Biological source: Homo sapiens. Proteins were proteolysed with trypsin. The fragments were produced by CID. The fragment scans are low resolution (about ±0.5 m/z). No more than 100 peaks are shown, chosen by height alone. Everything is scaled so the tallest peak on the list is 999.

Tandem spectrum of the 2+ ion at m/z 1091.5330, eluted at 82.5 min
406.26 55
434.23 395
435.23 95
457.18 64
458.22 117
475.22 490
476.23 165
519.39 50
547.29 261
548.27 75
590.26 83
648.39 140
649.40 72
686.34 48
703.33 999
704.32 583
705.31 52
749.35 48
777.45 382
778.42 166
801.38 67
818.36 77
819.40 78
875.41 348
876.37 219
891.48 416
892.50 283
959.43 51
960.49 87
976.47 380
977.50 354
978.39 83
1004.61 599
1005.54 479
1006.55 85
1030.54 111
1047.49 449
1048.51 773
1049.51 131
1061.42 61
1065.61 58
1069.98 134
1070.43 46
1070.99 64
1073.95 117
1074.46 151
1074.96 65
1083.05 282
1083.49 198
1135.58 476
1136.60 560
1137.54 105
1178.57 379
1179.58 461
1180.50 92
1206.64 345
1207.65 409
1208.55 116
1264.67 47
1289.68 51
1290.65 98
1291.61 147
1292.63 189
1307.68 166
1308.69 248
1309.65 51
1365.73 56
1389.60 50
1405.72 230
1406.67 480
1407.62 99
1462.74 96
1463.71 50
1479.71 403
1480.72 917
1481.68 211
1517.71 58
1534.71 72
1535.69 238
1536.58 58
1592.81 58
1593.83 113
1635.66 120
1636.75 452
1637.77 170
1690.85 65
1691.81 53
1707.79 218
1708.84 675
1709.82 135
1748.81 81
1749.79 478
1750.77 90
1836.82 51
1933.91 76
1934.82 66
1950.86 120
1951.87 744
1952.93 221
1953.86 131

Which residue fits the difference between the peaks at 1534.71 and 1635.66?
It works out to 100.95, which fits threonine (T) (residue mass 101.05).

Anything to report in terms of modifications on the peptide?
Yes. To report: a TMTpro tag on the N-terminus.

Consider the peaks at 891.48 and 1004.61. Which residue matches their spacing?
The peaks are 113.13 apart, matching leucine or isoleucine (L/I) with residue mass 113.08.

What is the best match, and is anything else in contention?
(tmtpro)-EITENLMATGDLDQDGR
Estimated confidence: near certain
Also possible: -

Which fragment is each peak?
a1 (406.26) | b1 (434.23) | b1 13C (435.23) | y4-H2O (457.18) | y4-NH3 (458.22) | y4 (475.22) | y4 13C (476.23) | a2 (519.39) | b2 (547.29) | b2 13C (548.27) | y5 (590.26) | b3 (648.39) | b3 13C (649.40) | y6-NH3 (686.34) | y6 (703.33) | y6 13C (704.32) | a4 (749.35) | b4 (777.45) | b4 13C (778.42) | y7-NH3 (801.38) | y7 (818.36) | y8 (875.41) | y8 13C (876.37) | b5 (891.48) | b5 13C (892.50) | y9-NH3 (959.43) | y9 (976.47) | b6 (1004.61) | b6 13C (1005.54) | y10-NH3 (1030.54) | y10 (1047.49) | prec-NH3^2 (1083.49) | b7 (1135.58) | y11 (1178.57) | b8 (1206.64) | b9-H2O (1289.68) | b9-NH3 (1290.65) | y12 (1291.61) | b9 (1307.68) | y13 (1405.72) | b11-NH3 (1462.74) | b11-NH3 13C (1463.71) | b11 (1479.71) | y14-NH3 (1517.71) | y14 (1534.71) | b12 (1592.81) | y15 (1635.66) | b13-NH3 (1690.85) | b13-NH3 13C (1691.81) | b13 (1707.79) | y16 (1748.81) | b15-NH3 (1933.91) | b15-NH3 13C (1934.82) | b15 (1950.86)

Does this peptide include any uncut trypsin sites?
No.

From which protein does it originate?
Plastin-2 (LCP1, P13796), residues 52 to 68.